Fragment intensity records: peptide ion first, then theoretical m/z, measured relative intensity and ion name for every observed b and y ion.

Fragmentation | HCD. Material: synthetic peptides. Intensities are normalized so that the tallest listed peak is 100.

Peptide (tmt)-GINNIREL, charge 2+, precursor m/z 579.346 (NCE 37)
628.3616 100.0 b4
449.2770 61.0 b6(2+)
514.3187 47.0 b3
741.4457 24.0 b5
513.7983 20.0 b7(2+)
287.1917 18.0 b1
400.2757 18.0 b2
758.4155 14.0 y6
871.4996 8.0 y7
417.2456 7.0 y3
530.3297 6.0 y4
132.1019 5.0 y1
644.3726 5.0 y5

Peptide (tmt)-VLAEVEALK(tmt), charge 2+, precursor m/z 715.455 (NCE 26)
329.2386 100.0 b1
1101.6716 92.0 y8
442.3227 74.0 b2
642.4024 66.0 b4
689.4395 65.0 y4
988.5876 65.0 y7
376.2757 63.0 y1
560.3969 60.0 y3
741.4708 59.0 b5
788.5079 54.0 y5
513.3598 53.0 b3
870.5134 51.0 b6
917.5505 46.0 y6
1054.6345 42.0 b8
941.5505 36.0 b7
489.3598 32.0 y2

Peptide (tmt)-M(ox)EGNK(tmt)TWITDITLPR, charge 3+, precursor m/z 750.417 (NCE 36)
599.3875 100.0 y5
714.4145 38.9 y6
272.1717 27.8 y2
815.4622 27.8 y7
825.9317 27.8 b10(2+)
175.1190 22.2 y1
872.5014 22.2 y13(2+)
928.5462 22.2 y8
937.0227 22.2 y14(2+)
1114.6255 22.2 y9
486.3035 11.1 y4
661.3524 11.1 b7(2+)
717.8944 11.1 b8(2+)
1215.6732 11.1 y10
385.2558 5.6 y3
568.3127 5.6 b6(2+)
882.4738 5.6 b11(2+)
932.9976 5.6 b12(2+)

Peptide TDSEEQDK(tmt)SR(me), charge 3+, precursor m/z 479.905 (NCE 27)
611.3173 100.0 y8(2+)
668.8307 26.0 y9(2+)
217.0819 21.0 b2
503.2800 21.0 y6(2+)
567.8013 16.0 y7(2+)
438.7587 8.0 y5(2+)
317.2159 5.0 y3(2+)
374.7294 4.0 y4(2+)
304.1139 2.0 b3
276.1666 1.0 y2

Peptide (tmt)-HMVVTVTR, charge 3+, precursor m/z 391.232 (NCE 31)
367.2291 100.0 b1
498.2696 78.0 b2
476.2827 74.0 y4
575.3511 66.0 y5
597.3380 27.0 b3
175.1190 18.0 y1
375.2350 16.0 y3
674.4196 13.0 y6
249.6384 9.0 b2(2+)
276.1666 8.0 y2
184.1182 5.0 b1(2+)
299.1726 5.0 b3(2+)
696.4064 2.0 b4
805.4600 1.0 y7

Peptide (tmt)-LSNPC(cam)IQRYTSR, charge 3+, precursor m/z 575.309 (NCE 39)
544.3292 100.0 b3
175.1190 46.0 y1
430.2863 21.0 b2
691.3357 21.0 y11(2+)
526.2620 19.0 y4
343.2543 18.0 b1
590.7982 18.0 y9(2+)
775.4034 16.0 b11(2+)
801.4127 15.0 b5
262.1510 8.0 y2
363.1987 8.0 y3
599.8318 8.0 b8(2+)
462.2565 4.0 y7(2+)
647.8197 4.0 y10(2+)
731.8873 3.0 b10(2+)
914.4967 3.0 b6
341.6852 2.0 y5(2+)
405.7145 2.0 y6(2+)
641.3820 2.0 b4
681.3635 2.0 b9(2+)
682.3631 2.0 y5
1042.5553 1.0 b7
1180.5891 1.0 y9

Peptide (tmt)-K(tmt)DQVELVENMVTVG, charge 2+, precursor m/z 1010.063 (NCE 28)
757.4349 100.0 b9(2+)
822.9552 100.0 b10(2+)
872.4894 80.5 b11(2+)
923.0132 40.3 b12(2+)
700.4135 35.1 b8(2+)
635.8922 27.3 b7(2+)
702.4550 11.7 b2
1270.7771 9.1 b7
972.5474 6.5 b13(2+)
1171.7087 6.5 b6
929.5820 5.2 b4
1058.6246 5.2 b5
1399.8197 3.9 b8
276.1554 2.6 y3
587.4281 2.6 b1
830.5136 2.6 b3
1513.8627 2.6 b9
375.2238 1.3 y4
1644.9031 1.3 b10

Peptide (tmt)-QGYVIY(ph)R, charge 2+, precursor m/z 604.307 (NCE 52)
175.1190 100.0 y1
578.3136 91.0 b3
415.2502 90.0 b2
358.2288 46.0 b1
418.1486 18.0 y2
677.3820 14.0 b4
531.2327 7.0 y3
630.3011 7.0 y4
850.3859 4.0 y6

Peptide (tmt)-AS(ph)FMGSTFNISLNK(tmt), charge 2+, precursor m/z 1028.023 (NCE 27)
690.4348 100.0 y4
490.3187 80.0 y2
746.3146 77.0 b4
468.2057 72.0 b2
376.2757 69.0 y1
301.2073 58.0 b1
603.4027 39.0 y3
1309.7313 38.0 y10
803.5188 32.0 y5
917.5618 28.0 y6
1165.6779 27.0 y8
803.3361 25.0 b5
1064.6301 24.0 y7
1587.8402 21.0 y12
1365.6112 19.0 b10
1440.7719 16.0 y11
615.2741 14.0 b3
890.3681 10.0 b6

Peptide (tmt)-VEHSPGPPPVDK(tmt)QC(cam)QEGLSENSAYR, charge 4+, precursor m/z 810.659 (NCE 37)
682.3721 100.0 b4
1154.0654 99.0 y18(2+)
458.2812 98.0 b2
418.7268 93.0 b6(2+)
341.6897 88.0 b4(2+)
1105.5391 75.0 y17(2+)
595.3401 74.0 b3
298.1737 63.0 b3(2+)
949.9650 57.0 y14(2+)
836.4464 45.0 b6
769.7128 40.0 y18(3+)
996.4745 39.0 y9
175.1190 30.0 y1
329.2386 25.0 b1
826.3690 23.0 y7
610.2944 19.0 y5
1202.5919 18.0 y19(2+)
1007.4785 17.0 y15(2+)
1125.5171 16.0 y10
802.0637 15.0 y19(3+)
390.2161 13.0 b5(2+)
467.2532 13.0 b7(2+)
1231.1025 12.0 y20(2+)
1057.0127 11.0 y16(2+)
1413.6063 11.0 y12
779.4249 8.0 b5
1253.5757 8.0 y11
1279.6290 8.0 y21(2+)
739.3369 7.0 y6
515.7796 6.0 b8(2+)
939.4531 6.0 y8
1541.6649 6.0 y13
496.2514 5.0 y4
737.3618 5.0 y17(3+)
338.1823 4.0 y2
853.4218 3.0 y21(3+)
563.2622 2.0 y10(2+)

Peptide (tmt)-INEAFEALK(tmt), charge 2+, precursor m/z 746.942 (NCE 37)
376.2757 100.0 y1
586.3398 81.0 b3
933.4879 81.0 b6
560.3969 72.0 y3
343.2543 71.0 b1
657.3769 69.0 b4
1004.5250 64.0 b7
1150.6306 56.0 y8
804.4453 49.0 b5
489.3598 47.0 y2
836.5079 47.0 y5
907.5450 46.0 y6
689.4395 44.0 y4
457.2972 40.0 b2
1117.6091 32.0 b8
1036.5876 18.0 y7